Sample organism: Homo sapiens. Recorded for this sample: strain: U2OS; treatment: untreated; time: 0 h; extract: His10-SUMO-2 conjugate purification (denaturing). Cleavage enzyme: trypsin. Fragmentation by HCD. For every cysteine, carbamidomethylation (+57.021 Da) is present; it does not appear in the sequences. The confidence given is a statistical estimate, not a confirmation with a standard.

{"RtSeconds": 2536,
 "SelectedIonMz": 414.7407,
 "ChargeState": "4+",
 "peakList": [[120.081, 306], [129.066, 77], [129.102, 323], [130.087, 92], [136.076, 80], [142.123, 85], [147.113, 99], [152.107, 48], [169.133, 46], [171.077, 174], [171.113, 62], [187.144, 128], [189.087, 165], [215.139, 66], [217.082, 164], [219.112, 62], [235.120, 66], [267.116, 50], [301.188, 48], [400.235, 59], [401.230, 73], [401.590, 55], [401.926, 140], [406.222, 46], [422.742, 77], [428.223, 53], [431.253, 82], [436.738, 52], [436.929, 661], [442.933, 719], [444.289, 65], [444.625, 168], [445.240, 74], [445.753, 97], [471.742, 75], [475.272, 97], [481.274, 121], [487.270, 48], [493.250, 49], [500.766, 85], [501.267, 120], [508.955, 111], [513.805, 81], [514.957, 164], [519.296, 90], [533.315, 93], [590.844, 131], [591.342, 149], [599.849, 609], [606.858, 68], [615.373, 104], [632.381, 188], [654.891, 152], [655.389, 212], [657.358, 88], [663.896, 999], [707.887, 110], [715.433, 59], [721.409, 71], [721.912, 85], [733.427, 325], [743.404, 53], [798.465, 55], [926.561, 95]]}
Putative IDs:
1) LTDPFRPMLRKPGK (secure, 99%)
Mods: none; Theoretical neutral mass: 1654.9341 Da; Precursor mass error: -0.3 ppm; Explained intensity: 41%; Backbone bonds with an ion: 7 of 13; Protein match: Autism susceptibility gene 2 protein (AUTS2, Q8WXX7); Location: 635-648; Neutral mass: 1654.934 Da; Order taken from the database: F5-R6, P7-K11, P12-G13
Fragment annotation: 147.113 = y1 +K, 301.188 = y3 +PG, 926.561 = y8, 615.373 = y10^2+ +FR, 663.896 = y11^2+ +P, 442.933 = y11^3+, 721.409 = y12^2+ +D, 481.274 = y12^3+, 514.957 = y13^3+ +T, 215.139 = b2 +LT, 129.102 = y1-18, 130.087 = y1-17, 606.858 = y10-17^2+, 655.389 = y11-17^2+, 187.144 = a2, 401.230 = internal-PFR, 120.081 = immonium F, 721.912 = y12^2+ iso1